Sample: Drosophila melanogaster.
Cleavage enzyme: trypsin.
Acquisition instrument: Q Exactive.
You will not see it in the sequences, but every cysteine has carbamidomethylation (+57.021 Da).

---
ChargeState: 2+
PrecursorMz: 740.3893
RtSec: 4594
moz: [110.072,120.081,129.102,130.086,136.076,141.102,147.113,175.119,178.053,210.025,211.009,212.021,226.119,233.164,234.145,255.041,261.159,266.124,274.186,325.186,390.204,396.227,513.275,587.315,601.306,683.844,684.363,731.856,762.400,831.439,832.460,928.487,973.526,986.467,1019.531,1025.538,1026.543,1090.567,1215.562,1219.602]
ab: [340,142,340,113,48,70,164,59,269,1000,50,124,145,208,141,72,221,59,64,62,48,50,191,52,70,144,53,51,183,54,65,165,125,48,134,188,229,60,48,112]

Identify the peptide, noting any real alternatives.
LFEAEKSAQELSK (99%)

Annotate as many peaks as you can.
Imm-F 120.081 | y1-H2O 129.102 | y1-NH3 130.086 | y1 147.113 | a2 233.164 | y2 234.145 | b2 261.159 | b3 390.204 | y11-H2O^2 601.306 | y12^2 683.844 | y7 762.400 | y9 1019.531 | y10 1090.567 | y11 1219.602

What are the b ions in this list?
b2 and b3.

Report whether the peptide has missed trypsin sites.
1, namely after K6.